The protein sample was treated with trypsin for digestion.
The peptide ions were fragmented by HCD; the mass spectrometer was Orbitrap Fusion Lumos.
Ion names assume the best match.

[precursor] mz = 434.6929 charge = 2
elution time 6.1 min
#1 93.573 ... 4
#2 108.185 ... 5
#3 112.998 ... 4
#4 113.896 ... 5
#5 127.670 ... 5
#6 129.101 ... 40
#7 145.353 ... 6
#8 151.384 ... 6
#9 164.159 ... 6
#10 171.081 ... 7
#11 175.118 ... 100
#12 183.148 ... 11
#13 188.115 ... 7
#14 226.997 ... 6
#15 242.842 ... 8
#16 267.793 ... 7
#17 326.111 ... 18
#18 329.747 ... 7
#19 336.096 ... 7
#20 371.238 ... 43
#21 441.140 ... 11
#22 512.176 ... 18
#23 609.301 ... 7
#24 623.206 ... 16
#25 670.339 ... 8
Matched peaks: 175.118 -> y1, 326.111 -> y2, 512.176 -> y4, 623.206 -> y5-H2O, 441.140 -> y3
Leading candidate: KVEADC[Trioxidation]R - 90%
PTMs: trioxidation on C6 | Formula: C32H57N11O15S | Theoretical neutral mass: 867.3756 Da | Precursor mass error: -5.0 ppm | Intensity explained: 45% | Bonds covered: 4 of 6 | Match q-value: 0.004 | Measured neutral mass: 867.371 Da | Residues the ladder does not order: K1-E3